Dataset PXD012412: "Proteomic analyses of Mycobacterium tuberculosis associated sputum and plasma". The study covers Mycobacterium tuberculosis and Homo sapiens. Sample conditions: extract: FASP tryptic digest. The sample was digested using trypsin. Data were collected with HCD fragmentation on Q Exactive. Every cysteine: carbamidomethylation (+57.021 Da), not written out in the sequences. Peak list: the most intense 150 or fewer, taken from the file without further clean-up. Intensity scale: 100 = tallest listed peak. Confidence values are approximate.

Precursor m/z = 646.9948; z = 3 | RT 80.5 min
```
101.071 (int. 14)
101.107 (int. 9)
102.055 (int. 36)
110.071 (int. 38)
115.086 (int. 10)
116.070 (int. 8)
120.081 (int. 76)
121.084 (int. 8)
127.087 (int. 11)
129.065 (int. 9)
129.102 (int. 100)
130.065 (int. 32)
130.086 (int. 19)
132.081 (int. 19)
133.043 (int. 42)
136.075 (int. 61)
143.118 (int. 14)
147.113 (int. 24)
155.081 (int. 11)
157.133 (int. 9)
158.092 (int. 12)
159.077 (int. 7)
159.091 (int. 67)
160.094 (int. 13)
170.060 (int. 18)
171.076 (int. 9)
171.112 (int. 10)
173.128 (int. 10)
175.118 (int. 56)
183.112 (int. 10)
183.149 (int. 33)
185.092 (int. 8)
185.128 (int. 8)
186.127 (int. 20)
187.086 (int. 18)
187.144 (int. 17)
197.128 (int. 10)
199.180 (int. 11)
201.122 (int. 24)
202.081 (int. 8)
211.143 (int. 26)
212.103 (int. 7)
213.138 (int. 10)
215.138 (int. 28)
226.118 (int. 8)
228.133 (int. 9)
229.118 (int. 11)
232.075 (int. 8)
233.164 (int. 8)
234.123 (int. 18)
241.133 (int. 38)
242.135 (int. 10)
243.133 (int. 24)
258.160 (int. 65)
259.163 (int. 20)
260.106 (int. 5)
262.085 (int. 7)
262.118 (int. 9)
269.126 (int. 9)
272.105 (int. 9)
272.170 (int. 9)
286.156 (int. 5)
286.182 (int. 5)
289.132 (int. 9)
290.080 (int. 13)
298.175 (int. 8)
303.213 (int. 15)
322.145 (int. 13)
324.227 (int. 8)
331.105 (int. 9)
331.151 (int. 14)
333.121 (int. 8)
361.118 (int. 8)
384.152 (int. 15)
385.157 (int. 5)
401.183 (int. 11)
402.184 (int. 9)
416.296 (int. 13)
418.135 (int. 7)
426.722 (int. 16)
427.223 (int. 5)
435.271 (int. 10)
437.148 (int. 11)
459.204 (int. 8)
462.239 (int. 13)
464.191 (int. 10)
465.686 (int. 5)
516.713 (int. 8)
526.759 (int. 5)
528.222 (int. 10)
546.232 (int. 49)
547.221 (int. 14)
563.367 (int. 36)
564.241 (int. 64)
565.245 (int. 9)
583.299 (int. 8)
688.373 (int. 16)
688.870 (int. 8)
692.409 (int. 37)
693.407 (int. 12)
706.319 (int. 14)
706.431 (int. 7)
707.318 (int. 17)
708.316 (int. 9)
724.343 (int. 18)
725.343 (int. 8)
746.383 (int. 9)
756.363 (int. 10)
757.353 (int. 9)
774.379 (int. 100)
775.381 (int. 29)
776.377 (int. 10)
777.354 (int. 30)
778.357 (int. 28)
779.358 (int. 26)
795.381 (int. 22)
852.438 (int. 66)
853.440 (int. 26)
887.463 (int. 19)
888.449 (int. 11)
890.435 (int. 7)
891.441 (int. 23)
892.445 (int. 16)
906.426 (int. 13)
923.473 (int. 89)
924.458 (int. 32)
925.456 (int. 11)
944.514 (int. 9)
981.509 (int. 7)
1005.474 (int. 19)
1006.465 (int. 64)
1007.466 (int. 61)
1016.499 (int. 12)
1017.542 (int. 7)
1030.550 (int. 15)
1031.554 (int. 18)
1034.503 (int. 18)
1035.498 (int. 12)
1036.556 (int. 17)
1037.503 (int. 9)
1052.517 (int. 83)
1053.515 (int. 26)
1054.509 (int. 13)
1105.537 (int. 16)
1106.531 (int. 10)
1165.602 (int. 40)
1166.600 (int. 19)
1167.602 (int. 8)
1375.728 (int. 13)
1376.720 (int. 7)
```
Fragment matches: 101.107 a1, 102.055 immonium E, 120.081 immonium F, 121.084 immonium F 13C, 129.102 y1-H2O, 130.086 y1-NH3, 133.043 immonium C(cam), 147.113 y1, 272.105 b2-NH3, 289.132 b2, 298.175 internal SPL, 303.213 y2, 322.145 b6-H2O(2+), 324.227 internal PLL, 331.151 b6(2+), 361.118 internal EAC, 416.296 y3, 426.722 y6(2+), 427.223 y6(2+) 13C, 437.148 internal CEF, 459.204 b4-H2O, 462.239 y7(2+), 526.759 y8(2+), 546.232 b5-H2O, 547.221 b5-NH3, 563.367 y4, 564.241 b5, 565.245 b5 13C, 583.299 y9(2+), 688.373 y11(2+), 688.870 y11(2+) 13C, 692.409 y5, 693.407 y5 13C, 746.383 a7, 756.363 b7-H2O, 757.353 b7-NH3, 774.379 b7, 775.381 b7 13C, 852.438 y6, 853.440 y6 13C, 887.463 b8, 923.473 y7, 1016.499 b9, 1034.503 y8-H2O, 1035.498 y8-H2O 13C, 1052.517 y8, 1053.515 y8 13C, 1054.509 y8 13C2, 1165.602 y9, 1166.600 y9 13C, 1167.602 y9 13C2, 1375.728 y11, 1376.720 y11 13C
Sequences that fit:
* KCSTSPLLEACEFLRK	99%
Modified residues: only the fixed ones; Calculated monoisotopic mass: 1937.9703 Da; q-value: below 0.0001; Protein: Lactotransferrin (LTF, P02788); Protein positions: 695-710; Organism: Homo sapiens; Order not shown by the fragments: K1-C2, S3-S5
Probably mixed in: WVDIALECER/2 at m/z 645.81, with 175.118 y1, 286.156 b2, 401.183 b3, 464.191 y3, 706.319 y5, 777.354 y6, 890.435 y7